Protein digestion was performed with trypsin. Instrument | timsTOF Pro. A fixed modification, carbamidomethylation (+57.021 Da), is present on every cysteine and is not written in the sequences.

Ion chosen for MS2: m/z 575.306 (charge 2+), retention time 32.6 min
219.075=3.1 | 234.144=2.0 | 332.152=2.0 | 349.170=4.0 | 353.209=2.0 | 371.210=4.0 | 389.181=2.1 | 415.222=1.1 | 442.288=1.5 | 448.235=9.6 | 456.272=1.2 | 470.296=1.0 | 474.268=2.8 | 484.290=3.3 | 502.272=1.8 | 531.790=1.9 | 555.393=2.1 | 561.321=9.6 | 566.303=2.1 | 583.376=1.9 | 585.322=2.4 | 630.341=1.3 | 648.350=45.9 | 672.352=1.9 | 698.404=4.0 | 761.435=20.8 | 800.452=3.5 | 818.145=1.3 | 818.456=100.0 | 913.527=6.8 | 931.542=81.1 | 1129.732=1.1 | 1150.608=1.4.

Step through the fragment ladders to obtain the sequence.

Precursor neutral mass is 1148.597 Da (m/z 575.306, charge state 2+).

y ions in order from the C-terminus, measured from water plus a proton (19.018):
y2 234.144: +215.126 = a gap (could be K + S, in either order)
y3 349.170: +115.026 = D
y4 448.235: +99.065 = V
y5 561.321: +113.086 = L/I
y6 648.350: +87.029 = S
y7 761.435: +113.085 = L/I
y8 818.456: +57.021 = G
y9 931.542: +113.086 = L/I
The last y ion falls 218.06 short of MH+, which corresponds to a gap (could be A + M(+15.99), or M + S, in either order)

The b series goes from the N-terminus, and its starting value is a proton (1.007):
b2 219.075: +218.068 = a gap (could be A + M(+15.99), or M + S, in either order)
b4 389.181: +170.106 = a gap (could be A + V, or G + L/I, in either order)
b5 502.272: +113.091 = L/I

Putting the steps together: [218.068 Da]LGLSLVD[215.126 Da]. This is not a full sequence. L is written for L/I.

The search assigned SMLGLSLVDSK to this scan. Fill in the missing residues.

The gap of 218.068 is SM, calculated 218.073.
The gap of 215.126 is SK, calculated 215.127.
Whole peptide: calculated 1148.611 Da, measured 1148.597.

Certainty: near certain
Fragment ions: 219.075 is b2, 234.144 is y2, 349.170 is y3, 389.181 is b4, 448.235 is y4, 474.268 is a5, 502.272 is b5, 531.790 is y10(2+), 561.321 is y5, 566.303 is prec-18(2+), 630.341 is y6-18, 648.350 is y6, 761.435 is y7, 800.452 is y8-18, 818.456 is y8, 913.527 is y9-18, 931.542 is y9